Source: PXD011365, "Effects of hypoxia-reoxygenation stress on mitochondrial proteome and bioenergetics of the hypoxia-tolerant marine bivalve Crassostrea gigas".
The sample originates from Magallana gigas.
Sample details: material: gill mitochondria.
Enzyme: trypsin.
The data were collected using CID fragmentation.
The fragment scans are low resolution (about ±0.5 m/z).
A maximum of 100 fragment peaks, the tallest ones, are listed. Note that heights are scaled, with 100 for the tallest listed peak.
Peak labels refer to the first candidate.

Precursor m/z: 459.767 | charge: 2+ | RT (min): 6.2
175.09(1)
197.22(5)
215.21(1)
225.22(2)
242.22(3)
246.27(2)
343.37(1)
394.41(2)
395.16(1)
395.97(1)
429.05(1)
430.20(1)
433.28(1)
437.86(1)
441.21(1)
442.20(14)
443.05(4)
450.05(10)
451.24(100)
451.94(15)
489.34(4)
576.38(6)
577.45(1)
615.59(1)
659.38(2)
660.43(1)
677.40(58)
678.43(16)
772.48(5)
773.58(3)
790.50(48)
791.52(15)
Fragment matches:
mz,ion
489.34,y5
576.38,y6 +S
677.40,y7 +T
790.50,y8 +I
242.22,b2 +KI
659.38,y7-H2O
225.22,b2-NH3
451.24,precursor-H2O++
577.45,y6 13C
678.43,y7 13C
791.52,y8 13C
Best match: KITSPTGSK, confident
Mods: none
Chemical formula: C39H71N11O14
Explained intensity: 78%
Bond coverage: 4 of 8
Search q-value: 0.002
Protein's organism: Magallana gigas
Neutral mass: 917.519 Da
Stretches of unproven order: P5-K9